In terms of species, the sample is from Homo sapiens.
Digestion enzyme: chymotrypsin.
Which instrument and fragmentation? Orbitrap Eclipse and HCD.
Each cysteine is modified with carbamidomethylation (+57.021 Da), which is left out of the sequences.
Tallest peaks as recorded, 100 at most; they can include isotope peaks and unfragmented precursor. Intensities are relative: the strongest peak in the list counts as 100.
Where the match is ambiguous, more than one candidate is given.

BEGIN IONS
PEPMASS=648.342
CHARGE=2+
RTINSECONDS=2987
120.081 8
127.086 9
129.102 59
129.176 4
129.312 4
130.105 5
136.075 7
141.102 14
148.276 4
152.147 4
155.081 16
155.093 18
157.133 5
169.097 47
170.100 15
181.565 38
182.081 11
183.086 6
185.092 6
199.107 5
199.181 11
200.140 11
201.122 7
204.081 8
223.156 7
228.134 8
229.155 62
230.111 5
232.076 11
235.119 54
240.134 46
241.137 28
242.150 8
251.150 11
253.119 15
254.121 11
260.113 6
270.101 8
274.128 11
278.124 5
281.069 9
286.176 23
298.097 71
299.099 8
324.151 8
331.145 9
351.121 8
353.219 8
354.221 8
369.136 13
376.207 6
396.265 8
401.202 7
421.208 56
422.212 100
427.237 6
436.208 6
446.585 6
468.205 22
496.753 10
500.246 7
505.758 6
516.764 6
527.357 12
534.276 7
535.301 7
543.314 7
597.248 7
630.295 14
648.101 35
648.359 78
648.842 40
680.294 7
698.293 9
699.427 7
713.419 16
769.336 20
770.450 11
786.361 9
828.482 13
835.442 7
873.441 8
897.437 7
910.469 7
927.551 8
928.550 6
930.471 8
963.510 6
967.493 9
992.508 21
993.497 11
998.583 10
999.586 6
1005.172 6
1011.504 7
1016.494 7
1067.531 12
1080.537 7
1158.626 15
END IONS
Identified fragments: y2 at 229.155; a2 at 270.101; y3 at 286.176; b2 at 298.097; b2 13C at 299.099; internal CAV at 331.145; b3-H2O at 351.121; b3 at 369.136; internal AVET at 401.202; b4 at 468.205; b9-H2O²⁺ at 496.753; b9²⁺ at 505.758; y5 at 527.357; b10²⁺ at 534.276; b5 at 597.248; b6-H2O at 680.294; b6 at 698.293; y7 at 699.427; b7 at 769.336; y8 at 828.482; b8 at 897.437; y9 at 927.551; y9 13C at 928.550; b9-H2O at 992.508; b9-NH3 at 993.497; y10 at 998.583; y10 13C at 999.586; b10 at 1067.531; y11 at 1158.626
Candidate peptides:
#1 HCAVETAKLGPL (0.99)
PTMs: only the fixed ones
Calculated mass: 1294.6704 Da
Bonds covered: 10 of 11
From protein: Mitochondrial dicarboxylate carrier (SLC25A10, Q9UBX3)
Protein positions: 239-250
Species: Homo sapiens
Stretches of unproven order: P11-L12